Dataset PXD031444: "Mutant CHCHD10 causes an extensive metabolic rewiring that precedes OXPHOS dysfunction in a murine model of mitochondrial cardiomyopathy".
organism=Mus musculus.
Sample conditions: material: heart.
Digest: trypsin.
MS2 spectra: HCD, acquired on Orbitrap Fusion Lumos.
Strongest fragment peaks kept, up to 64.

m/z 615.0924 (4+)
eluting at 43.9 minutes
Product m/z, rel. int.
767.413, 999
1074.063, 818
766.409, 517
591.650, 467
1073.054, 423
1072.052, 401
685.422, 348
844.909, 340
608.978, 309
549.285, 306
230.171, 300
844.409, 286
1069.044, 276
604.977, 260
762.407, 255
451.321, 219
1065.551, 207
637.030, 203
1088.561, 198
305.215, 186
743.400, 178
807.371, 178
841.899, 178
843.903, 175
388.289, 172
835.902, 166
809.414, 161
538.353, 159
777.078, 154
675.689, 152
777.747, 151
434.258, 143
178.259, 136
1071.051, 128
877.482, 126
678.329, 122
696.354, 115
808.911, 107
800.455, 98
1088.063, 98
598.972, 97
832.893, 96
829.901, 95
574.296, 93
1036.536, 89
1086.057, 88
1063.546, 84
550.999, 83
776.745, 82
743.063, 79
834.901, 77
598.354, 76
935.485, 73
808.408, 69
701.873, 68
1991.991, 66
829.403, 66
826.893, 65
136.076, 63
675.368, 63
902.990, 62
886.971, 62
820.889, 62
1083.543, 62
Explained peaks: b9+++ 591.650; y3 685.422; b2 549.285; y1 451.321; y10+++ 637.030; intact tag 305.215; b4 807.371; y2 538.353; b1 434.258; b3 678.329; y4 800.455; y8+++ 550.999; b6++ 701.873; Imm-Y 136.076; y11+++ 675.368; b9++ 886.971
Best match: (+304.21)-EDEEYK(+304.21)RVDFSK(+304.21)
How sure: high
Modifications: a TMTpro tag on the N-terminus, a TMTpro tag on K6 and a TMTpro tag on K12 | Elemental formula: C91[13C]21H176N20[15N]6O34 | Calculated monoisotopic mass: 2456.3369 Da | Precursor mass error: +1.5 ppm | Matched intensity: 23% | Bonds covered: 9 of 11 | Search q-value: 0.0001 | Protein match: Acetyl-CoA acetyltransferase, mitochondrial (Acat1, Q8QZT1) | Protein positions: 249-260 | Species: Mus musculus | Precursor neutral mass: 2456.340 Da | Order not shown by the fragments: Y5-K6, R7-V8